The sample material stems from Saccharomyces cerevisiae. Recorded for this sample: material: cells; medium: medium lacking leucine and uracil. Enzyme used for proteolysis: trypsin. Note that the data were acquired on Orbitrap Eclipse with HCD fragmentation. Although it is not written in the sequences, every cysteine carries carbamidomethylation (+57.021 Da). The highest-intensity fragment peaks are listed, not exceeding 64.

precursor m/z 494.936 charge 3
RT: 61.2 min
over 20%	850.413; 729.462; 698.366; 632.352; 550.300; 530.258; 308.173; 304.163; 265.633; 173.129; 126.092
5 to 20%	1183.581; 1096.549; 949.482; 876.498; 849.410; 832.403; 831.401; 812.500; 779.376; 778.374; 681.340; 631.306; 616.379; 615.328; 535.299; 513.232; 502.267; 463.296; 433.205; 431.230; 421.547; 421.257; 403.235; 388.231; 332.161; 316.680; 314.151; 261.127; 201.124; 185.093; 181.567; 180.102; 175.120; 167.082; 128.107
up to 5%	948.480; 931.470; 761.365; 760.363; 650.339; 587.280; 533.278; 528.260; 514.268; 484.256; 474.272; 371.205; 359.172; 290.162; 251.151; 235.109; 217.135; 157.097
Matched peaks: y1 (175.120), y3 (388.231), y4 (535.299), y5 (632.352), y5 2+ (316.680), b3 (308.173), b4 (421.257), b5 (550.300), b6 (681.340), y3-NH3 (371.205), y5-NH3 (615.328), b3-H2O (290.162), b8-NH3 (931.470), internal PFN (359.172), imm K(ac)-NH3 (126.092)
ID: GLHLEMK[+42.0106]PFNVR
Probability correct: 99%
PTMs: acetylation on K7
Cleavages seen: 8 of 11
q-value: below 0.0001
Protein match: NADPH-dependent 1-acyldihydroxyacetone phosphate reductase (AYR1, P40471)
Residues: 170-181
Order not fixed by the main ion series: G1-H3, N10-V11